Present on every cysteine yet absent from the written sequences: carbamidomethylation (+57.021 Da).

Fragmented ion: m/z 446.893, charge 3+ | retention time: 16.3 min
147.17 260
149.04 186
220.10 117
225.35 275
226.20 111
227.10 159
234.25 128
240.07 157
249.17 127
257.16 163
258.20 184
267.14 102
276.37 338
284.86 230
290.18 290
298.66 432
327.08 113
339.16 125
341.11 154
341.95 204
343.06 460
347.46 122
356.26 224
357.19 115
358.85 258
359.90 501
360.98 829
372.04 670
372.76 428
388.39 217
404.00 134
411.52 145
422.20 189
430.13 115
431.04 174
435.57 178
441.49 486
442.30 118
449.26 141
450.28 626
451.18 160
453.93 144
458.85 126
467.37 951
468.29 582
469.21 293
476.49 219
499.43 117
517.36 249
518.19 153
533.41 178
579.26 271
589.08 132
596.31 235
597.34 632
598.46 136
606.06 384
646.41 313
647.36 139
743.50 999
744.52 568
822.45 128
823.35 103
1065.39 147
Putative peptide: KSNHEPEEIQK
Estimated confidence: confident
Modified residues: none
Elemental formula: C56H91N17O21
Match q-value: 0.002
Observed mass: 1337.657 Da
Residues whose order the peaks leave open: S2-H4, I9-Q10
Fragment matches: 147.17 (y1), 234.25 (b4++), 258.20 (y2-NH3), 298.66 (b5++), 347.46 (b6++), 372.04 (y6++), 388.39 (y3), 449.26 (b4-H2O), 450.28 (b4-NH3), 451.18 (b4-NH3 isotope), 467.37 (b4), 476.49 (b8++), 517.36 (y4), 596.31 (b5), 606.06 (y10++), 646.41 (y5), 647.36 (y5 isotope), 743.50 (y6), 744.52 (y6 isotope), 822.45 (b7)

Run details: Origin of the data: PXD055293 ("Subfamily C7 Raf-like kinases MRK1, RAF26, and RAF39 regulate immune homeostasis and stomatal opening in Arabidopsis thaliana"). The sample originates from Arabidopsis thaliana. The digest was prepared with trypsin. Measured on Orbitrap Fusion. Expect fragment mass errors of up to 0.5 m/z.